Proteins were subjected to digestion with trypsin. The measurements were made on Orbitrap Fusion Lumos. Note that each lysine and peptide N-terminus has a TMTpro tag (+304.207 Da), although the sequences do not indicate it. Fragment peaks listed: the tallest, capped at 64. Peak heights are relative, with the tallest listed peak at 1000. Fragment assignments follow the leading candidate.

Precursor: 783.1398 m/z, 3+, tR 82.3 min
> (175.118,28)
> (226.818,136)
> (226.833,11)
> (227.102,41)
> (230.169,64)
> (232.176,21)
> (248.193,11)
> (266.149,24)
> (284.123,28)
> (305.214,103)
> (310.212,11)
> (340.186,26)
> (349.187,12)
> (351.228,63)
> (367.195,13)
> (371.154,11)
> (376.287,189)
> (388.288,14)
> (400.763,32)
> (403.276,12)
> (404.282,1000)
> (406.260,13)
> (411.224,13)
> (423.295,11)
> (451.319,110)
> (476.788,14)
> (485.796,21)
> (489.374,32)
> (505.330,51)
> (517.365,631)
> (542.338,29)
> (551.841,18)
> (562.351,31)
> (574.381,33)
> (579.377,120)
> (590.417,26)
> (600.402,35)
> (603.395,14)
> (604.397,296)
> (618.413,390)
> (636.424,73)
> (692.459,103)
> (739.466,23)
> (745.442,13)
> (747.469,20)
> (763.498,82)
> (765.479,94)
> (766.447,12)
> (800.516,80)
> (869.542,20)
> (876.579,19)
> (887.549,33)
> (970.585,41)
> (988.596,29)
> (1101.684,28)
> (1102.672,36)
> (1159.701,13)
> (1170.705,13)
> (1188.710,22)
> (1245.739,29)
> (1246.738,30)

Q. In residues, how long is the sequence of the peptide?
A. 17 residues long.

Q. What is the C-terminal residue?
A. Lysine, K.

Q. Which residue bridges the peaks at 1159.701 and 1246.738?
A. Delta = 87.037; match: serine (S) (residue mass 87.032).

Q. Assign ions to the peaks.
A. {"284.123": "int. GPE", "305.214": "tag ion", "340.186": "int. PEL", "371.154": "int. SGPE", "406.260": "b1", "411.224": "int. PELA", "451.319": "y1", "505.330": "b2", "551.841": "y7^2", "562.351": "y2-NH3", "579.377": "y2", "604.397": "b3", "692.459": "y3", "763.498": "y4", "800.516": "b5", "869.542": "b6-H2O", "876.579": "y5", "887.549": "b6", "970.585": "b7-H2O", "988.596": "b7", "1101.684": "b8", "1102.672": "y7", "1159.701": "y8", "1170.705": "b9-H2O", "1188.710": "b9", "1245.739": "b10", "1246.738": "y9"}

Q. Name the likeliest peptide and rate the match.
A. TVVPVSTLSGPELALQK
Confidence: 99%
Other possibilities: n/a

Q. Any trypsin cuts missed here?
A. Zero.

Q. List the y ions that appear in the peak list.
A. y1, y2, y3, y4, y5, y7, y8 and y9.